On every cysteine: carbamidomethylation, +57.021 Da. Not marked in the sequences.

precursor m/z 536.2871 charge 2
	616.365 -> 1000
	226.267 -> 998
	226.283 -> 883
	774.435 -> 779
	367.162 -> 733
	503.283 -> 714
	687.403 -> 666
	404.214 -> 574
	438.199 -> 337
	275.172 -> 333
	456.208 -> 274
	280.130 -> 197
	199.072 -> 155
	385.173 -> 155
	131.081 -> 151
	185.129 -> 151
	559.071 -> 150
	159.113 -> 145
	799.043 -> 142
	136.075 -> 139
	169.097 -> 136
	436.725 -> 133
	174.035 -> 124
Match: (pyro)-ESVSALVEGAK [0.75]
Precursor neutral mass: 1070.560 Da
Marked peaks:
185.129	int(AL)
199.072	b2+
275.172	y3+
280.130	b3-H2O+
367.162	b4-H2O+
385.173	b4+
404.214	y4+
438.199	b5-H2O+
456.208	b5+
503.283	y5+
616.365	y6+
687.403	y7+
774.435	y8+

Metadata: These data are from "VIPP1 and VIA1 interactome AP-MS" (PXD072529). The study covers Synechocystis sp. PCC 6803 and Chlamydomonas reinhardtii. The sample: extract: co-immunoprecipitation eluate, in-gel trypsin digest. Protease for the digest: trypsin. Precursors were fragmented using HCD.